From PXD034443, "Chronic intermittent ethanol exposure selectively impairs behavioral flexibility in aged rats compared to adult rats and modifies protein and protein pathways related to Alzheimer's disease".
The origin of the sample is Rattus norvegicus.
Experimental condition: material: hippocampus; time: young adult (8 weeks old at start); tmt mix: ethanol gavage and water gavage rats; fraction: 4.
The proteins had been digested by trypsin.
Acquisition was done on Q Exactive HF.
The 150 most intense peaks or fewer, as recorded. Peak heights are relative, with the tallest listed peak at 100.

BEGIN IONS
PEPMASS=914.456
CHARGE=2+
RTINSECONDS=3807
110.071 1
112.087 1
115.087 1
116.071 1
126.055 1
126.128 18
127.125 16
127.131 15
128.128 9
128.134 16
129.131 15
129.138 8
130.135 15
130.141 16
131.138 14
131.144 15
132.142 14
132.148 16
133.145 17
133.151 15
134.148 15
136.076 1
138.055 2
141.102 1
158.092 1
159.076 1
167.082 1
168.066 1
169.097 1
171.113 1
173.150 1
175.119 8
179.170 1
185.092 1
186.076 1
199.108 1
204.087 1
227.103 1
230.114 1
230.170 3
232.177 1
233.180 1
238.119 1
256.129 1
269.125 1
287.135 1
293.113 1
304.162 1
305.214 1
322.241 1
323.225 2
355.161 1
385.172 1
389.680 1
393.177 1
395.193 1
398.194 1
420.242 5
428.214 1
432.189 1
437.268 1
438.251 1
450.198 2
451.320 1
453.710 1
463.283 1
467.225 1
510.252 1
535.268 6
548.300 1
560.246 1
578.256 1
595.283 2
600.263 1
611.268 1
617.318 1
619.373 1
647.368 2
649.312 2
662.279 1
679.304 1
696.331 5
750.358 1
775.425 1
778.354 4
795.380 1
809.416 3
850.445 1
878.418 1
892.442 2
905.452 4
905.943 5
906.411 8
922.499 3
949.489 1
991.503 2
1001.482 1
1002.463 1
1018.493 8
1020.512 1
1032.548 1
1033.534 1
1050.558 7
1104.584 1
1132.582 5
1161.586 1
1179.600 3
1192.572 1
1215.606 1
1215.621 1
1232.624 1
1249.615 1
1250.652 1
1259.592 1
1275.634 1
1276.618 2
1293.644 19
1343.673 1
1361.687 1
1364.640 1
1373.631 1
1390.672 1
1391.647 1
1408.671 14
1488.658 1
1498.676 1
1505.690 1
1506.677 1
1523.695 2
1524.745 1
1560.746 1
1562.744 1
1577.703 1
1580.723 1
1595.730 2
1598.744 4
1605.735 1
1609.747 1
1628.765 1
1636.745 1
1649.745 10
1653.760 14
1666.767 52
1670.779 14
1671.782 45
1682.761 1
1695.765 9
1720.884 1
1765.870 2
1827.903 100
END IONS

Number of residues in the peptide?
The peptide has 12 residues.

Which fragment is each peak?
175.12 is y1, 304.16 is y2, 467.23 is y3, 595.28 is y4, 696.33 is y5, 809.42 is y6, 922.50 is y7, 1050.56 is y8, 1179.60 is y9, 1293.64 is y10, 1408.67 is y11, 420.24 is b1, 535.27 is b2, 649.31 is b3, 778.35 is b4, 906.41 is b5, 1132.58 is b7, 1361.69 is b9, 1524.75 is b10, 158.09 is y1-NH3, 287.14 is y2-NH3, 450.20 is y3-NH3, 578.26 is y4-NH3, 679.30 is y5-NH3, 1032.55 is y8-H2O, 1033.53 is y8-NH3, 1161.59 is y9-H2O, 1275.63 is y10-H2O, 1276.62 is y10-NH3, 1390.67 is y11-H2O, 1391.65 is y11-NH3, 1001.48 is b6-H2O, 1002.46 is b6-NH3, 1215.62 is b8-H2O, 1343.67 is b9-H2O, 750.36 is a4, 878.42 is a5, 1104.58 is a7, 905.45 is p-H2O++, 905.94 is p-NH3++, 1827.90 is p, 393.18 is internal TQY, 112.09 is immonium R-NH3, 136.08 is immonium Y, 305.21 is whole tag, 126.13 is reporter, 127.13 is reporter, 127.13 is reporter, 128.13 is reporter, 128.13 is reporter, 129.13 is reporter, 129.14 is reporter, 130.14 is reporter, 130.14 is reporter, 131.14 is reporter, 131.14 is reporter, 132.14 is reporter, 132.15 is reporter, 133.15 is reporter, 133.15 is reporter, 134.15 is reporter

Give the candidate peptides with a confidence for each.
(+304.21)-DDNEQLITQYER
Probability: 0.99